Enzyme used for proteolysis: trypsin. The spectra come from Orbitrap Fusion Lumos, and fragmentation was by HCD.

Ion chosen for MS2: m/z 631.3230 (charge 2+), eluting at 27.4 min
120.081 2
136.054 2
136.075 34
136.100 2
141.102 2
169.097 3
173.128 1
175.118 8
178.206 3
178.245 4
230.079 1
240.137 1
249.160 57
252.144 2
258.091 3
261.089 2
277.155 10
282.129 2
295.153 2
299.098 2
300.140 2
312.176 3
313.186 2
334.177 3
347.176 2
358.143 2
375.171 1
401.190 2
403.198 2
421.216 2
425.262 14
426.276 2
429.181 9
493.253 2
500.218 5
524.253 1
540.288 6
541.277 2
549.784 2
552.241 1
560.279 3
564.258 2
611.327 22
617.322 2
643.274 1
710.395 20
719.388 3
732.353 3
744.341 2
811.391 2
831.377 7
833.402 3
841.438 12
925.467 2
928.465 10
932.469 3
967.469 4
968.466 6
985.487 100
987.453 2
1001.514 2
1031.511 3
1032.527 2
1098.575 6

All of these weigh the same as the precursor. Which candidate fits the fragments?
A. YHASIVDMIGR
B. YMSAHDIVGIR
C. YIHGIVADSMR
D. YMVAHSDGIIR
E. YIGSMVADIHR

Best fit: E

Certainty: high
Assignments:
985.487: y9+
249.160: a2+
136.075: imm. Y
611.327: y5+
710.395: y6+
425.262: y3+
841.438: y7+
277.155: b2+
928.465: y8+
175.118: y1+
968.466: y9-NH3+
1098.575: y10+
540.288: y4+
967.469: y9-H2O+
312.176: y2+
334.177: b3+
932.469: b9-H2O+
493.253: y9++
295.153: y2-NH3+
541.277: y10-NH3++
403.198: b4-H2O+
549.784: y10++
421.216: b4+
552.241: b5+
524.253: a5+
375.171: int(GSMV)